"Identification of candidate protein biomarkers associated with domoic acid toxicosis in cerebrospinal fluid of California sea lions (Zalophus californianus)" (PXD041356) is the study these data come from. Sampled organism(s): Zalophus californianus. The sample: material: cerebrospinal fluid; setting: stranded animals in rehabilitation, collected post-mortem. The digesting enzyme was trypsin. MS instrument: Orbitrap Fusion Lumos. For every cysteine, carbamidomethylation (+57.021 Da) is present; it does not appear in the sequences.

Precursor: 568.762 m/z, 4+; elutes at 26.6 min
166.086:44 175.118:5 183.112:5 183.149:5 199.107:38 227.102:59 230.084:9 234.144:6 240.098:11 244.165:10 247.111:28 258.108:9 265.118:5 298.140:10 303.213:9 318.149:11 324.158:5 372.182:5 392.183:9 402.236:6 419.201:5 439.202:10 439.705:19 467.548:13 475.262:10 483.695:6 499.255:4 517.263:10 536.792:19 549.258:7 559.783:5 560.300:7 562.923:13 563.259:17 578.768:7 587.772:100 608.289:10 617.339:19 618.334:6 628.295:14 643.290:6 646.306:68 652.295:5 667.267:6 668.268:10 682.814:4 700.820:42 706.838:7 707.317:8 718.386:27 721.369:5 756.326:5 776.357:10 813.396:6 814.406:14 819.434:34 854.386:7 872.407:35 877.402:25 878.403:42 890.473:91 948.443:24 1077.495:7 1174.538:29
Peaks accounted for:
199.11,b2-NH3
227.10,internal-EP
298.14,internal-PEA
303.21,y2
324.16,y6^2
372.18,b7^2
392.18,y11^3
402.24,b4
439.20,y8^2
467.55,y13^3
475.26,y4
499.26,b5-H2O
517.26,b5
578.77,y11-H2O^2
587.77,y11^2
628.30,b6-H2O
643.29,y12-H2O^2
646.31,b6
652.30,y12^2
700.82,y13^2
756.33,y14-H2O^2
776.36,y7
854.39,b8-H2O
872.41,b8
877.40,y8
878.40,y16^2
948.44,y9
1077.50,y10
1174.54,y11
Best match: KSSVDEPEPEPEATEGDGDRK
Assignment confidence: 99%
Modifications: none | Monoisotopic mass: 2271.0139 Da | From protein: Hepatoma-derived growth factor isoform X1 (HDGF, A0A6J2EW23) | Position in protein: 106-126 | Organism: Zalophus californianus | Residues whose order the peaks leave open: K1-V4, G16-D17, G18-D19, R20-K21